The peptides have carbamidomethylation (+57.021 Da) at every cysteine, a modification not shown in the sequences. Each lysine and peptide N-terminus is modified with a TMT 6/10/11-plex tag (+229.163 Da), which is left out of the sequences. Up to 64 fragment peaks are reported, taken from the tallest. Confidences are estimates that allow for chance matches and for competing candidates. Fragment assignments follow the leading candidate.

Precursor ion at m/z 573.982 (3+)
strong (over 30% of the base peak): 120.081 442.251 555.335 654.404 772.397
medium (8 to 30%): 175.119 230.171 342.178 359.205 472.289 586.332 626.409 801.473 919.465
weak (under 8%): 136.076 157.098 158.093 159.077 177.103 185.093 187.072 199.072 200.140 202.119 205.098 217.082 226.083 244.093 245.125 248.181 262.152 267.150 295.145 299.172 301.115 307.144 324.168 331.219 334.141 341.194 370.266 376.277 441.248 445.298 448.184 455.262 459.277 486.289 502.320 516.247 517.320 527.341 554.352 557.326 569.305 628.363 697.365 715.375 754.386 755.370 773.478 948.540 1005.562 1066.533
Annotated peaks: 175.12 y1 | 262.15 y2 | 359.21 y3 | 472.29 y4 | 586.33 y5 | 715.38 y6 | 772.40 y7 | 919.47 y8 | 1066.53 y9 | 697.37 y12²⁺ | 442.25 b2 | 555.34 b3 | 654.40 b4 | 801.47 b5 | 948.54 b6 | 1005.56 b7 | 158.09 y1-NH3 | 245.13 y2-NH3 | 341.19 y3-H2O | 342.18 y3-NH3 | 455.26 y4-NH3 | 569.31 y5-NH3 | 754.39 y7-H2O | 755.37 y7-NH3 | 527.34 a3 | 626.41 a4 | 773.48 a5 | 157.10 internal PS-CO | 159.08 internal GE-CO | 177.10 internal FG-CO | 185.09 internal PS | 187.07 internal GE | 205.10 internal FG | 226.08 internal EN-H2O | 244.09 internal EN | 267.15 internal FF-CO | 295.15 internal FF | 301.12 internal GEN | 334.14 internal FGE | 448.18 internal FGEN | 120.08 imm F | 230.17 whole tag
Peptide matches:
1) PDIVFFGENLPSR, 99%
Modified residues: only the fixed ones; Molecular formula: C77[13C]4H123N18[15N]O22; Calculated mass: 1718.9195 Da; Explained intensity: 92%; Bond coverage: 12 of 12; Protein's organism: Mus musculus; Measured neutral mass: 1718.924 Da; Order not fixed by the main ion series: none

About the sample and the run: Organism of origin: Mus musculus. Sample details: material: spinal cord, Triton X-100 insoluble fraction; extract: 0.5% Triton X-100 insoluble fraction. The proteins underwent trypsin digestion. The measurements were made on Orbitrap Fusion Lumos.